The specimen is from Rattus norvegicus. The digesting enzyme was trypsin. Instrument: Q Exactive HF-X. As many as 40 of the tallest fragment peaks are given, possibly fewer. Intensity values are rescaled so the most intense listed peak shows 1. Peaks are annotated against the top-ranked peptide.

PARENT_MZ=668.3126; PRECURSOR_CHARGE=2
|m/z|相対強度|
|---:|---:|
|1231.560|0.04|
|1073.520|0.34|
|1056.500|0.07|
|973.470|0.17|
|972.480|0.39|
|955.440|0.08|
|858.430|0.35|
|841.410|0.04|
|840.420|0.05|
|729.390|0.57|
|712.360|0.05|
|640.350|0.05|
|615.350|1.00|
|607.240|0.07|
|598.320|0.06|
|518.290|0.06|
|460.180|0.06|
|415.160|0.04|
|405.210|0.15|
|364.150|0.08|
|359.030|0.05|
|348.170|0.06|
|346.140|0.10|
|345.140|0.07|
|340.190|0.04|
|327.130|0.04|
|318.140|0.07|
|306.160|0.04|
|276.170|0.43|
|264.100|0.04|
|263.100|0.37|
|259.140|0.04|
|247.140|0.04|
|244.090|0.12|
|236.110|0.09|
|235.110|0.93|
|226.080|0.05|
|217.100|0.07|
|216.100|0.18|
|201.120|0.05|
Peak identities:
- 276.17: y2
- 405.21: y3
- 518.29: y4
- 615.35: y5
- 729.39: y6
- 858.43: y7
- 972.48: y8
- 1073.52: y9
- 263.10: b2
- 364.15: b3
- 607.24: b5
- 259.14: y2-NH3
- 598.32: y5-NH3
- 712.36: y6-NH3
- 840.42: y7-H2O
- 841.41: y7-NH3
- 955.44: y8-NH3
- 1056.50: y9-NH3
- 346.14: b3-H2O
- 460.18: b4-H2O
- 235.11: a2
- 216.10: TN internal
- 327.13: TNE-H2O internal
- 340.19: PLE internal
- 345.14: TNE internal
Plausible peptides:
- DFTNENPLETR	99%
Modifications: none | Monoisotopic mass: 1334.6103 Da | Error: +0.3 ppm | Intensity explained: 85% | Backbone bonds with an ion: 8 of 10 | Protein match: Sodium/potassium-transporting ATPase subunit alpha-1 (Atp1a1, P06685) | Residues whose order the peaks leave open: D1-F2, T10-R11